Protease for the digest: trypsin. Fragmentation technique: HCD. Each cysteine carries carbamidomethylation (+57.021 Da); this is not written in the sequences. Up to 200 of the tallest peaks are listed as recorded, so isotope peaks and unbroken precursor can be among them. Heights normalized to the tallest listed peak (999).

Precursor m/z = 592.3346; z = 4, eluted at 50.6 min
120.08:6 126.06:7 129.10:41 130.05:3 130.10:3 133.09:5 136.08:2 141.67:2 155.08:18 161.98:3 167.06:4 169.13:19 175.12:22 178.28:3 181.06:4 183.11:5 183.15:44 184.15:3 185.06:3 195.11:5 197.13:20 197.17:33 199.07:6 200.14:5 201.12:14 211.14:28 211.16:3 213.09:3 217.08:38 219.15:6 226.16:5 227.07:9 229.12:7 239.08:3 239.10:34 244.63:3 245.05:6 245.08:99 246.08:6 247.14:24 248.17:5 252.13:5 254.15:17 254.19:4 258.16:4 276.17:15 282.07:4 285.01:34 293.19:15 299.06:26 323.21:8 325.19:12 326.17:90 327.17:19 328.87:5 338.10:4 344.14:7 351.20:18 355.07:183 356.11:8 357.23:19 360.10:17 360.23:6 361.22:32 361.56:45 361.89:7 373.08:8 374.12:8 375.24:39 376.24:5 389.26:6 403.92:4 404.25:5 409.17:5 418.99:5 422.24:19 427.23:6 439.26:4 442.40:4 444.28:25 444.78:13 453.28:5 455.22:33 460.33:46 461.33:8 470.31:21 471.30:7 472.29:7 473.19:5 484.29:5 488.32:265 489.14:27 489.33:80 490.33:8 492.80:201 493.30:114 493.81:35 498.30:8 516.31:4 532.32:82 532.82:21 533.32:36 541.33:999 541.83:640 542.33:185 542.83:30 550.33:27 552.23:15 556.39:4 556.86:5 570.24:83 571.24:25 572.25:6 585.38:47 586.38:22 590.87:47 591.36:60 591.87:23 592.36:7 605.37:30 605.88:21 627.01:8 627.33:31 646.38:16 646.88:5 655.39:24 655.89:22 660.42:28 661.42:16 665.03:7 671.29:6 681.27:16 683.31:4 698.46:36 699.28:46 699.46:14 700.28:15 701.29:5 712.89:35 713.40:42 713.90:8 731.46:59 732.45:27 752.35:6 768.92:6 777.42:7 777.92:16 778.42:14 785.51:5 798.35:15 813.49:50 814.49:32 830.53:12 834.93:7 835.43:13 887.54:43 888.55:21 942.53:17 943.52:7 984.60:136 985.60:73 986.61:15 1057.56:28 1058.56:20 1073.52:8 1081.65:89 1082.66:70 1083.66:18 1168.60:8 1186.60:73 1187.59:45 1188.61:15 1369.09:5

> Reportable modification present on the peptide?
Negative.

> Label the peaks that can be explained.
175.12 y(1) +R, 532.32 y(4) +PLF, 660.42 y(5) +K, 731.46 y(6) +A, 887.54 y(8) +GV, 444.28 y(8)²⁺, 984.60 y(9) +P, 492.80 y(9)²⁺, 328.87 y(9)³⁺, 1081.65 y(10) +P, 541.33 y(10)²⁺, 361.22 y(10)³⁺, 655.39 y(12)²⁺ +EV, 712.89 y(13)²⁺ +D, 777.42 y(14)²⁺ +E, 834.93 y(15)²⁺ +D, 627.01 y(17)³⁺ +PL, 276.17 b(2) +KF, 375.24 b(3) +V, 488.32 b(4) +I, 585.38 b(5) +P, 293.19 b(5)²⁺, 698.46 b(6) +L, 813.49 b(7) +D, 942.53 b(8) +E, 1057.56 b(9) +D, 1186.60 b(10) +E, 484.29 y(9)-NH3²⁺, 646.38 y(12)-H2O²⁺, 258.16 b(2)-H2O, 357.23 b(3)-H2O, 470.31 b(4)-H2O, 1168.60 b(10)-H2O, 248.17 a(2), 460.33 a(4), 155.08 int. PG, 169.13 int. VP-CO, 183.15 int. IP-CO, 195.11 int. PP, 197.13 int. VP, 200.14 int. AK, 201.12 int. LD-CO, 211.14 int. IP, 217.08 int. DE-CO, 219.15 int. FV-CO, 226.16 int. KP, 227.07 int. DE-H2O, 229.12 int. LD, 245.08 int. DE, 247.14 int. FV, 252.13 int. PPG, 254.15 int. PGV, 325.19 int. PGVA, 326.17 int. PLD, 344.14 int. DEV, 351.20 int. VPPG, 356.11 int. EDE-H2O, 360.10 int. DED, 360.23 int. FVI, 374.12 int. EDE, 422.24 int. PPGVA, 439.26 int. IPLD, 455.22 int. PLDE, 473.19 int. LDED, 489.14 int. DEDE, 550.33 int. PPGVAK, 570.24 int. PLDED, 699.28 int. PLDEDE, 120.08 Imm-F, 184.15 int. IP-CO M+1, 246.08 int. DE M+1, 327.17 int. PLD M+1, 376.24 b(3) M+1, 444.78 y(8)²⁺ M+1, 489.33 b(4) M+1, 493.30 y(9)²⁺ M+1, 493.81 y(9)²⁺ M+2, 541.83 y(10)²⁺ M+1, 542.33 y(10)²⁺ M+2, 542.83 y(10)²⁺ M+3, 571.24 int. PLDED M+1, 572.25 int. PLDED M+2, 586.38 b(5) M+1, 646.88 y(12)-H2O²⁺ M+1, 655.89 y(12)²⁺ M+1, 661.42 y(5) M+1, 699.46 b(6) M+1, 700.28 int. PLDEDE M+1, 814.49 b(7) M+1, 888.55 y(8) M+1, 943.52 b(8) M+1, 985.60 y(9) M+1, 986.61 y(9) M+2, 1058.56 b(9) M+1, 1082.66 y(10) M+1, 1083.66 y(10) M+2, 1187.59 b(10) M+1

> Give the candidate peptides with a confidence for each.
1. KFVIPLDEDEVPPGVAKPLFR, 99%

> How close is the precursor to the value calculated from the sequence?
The theoretical m/z is 592.3334, which gives an error of +2.0 ppm.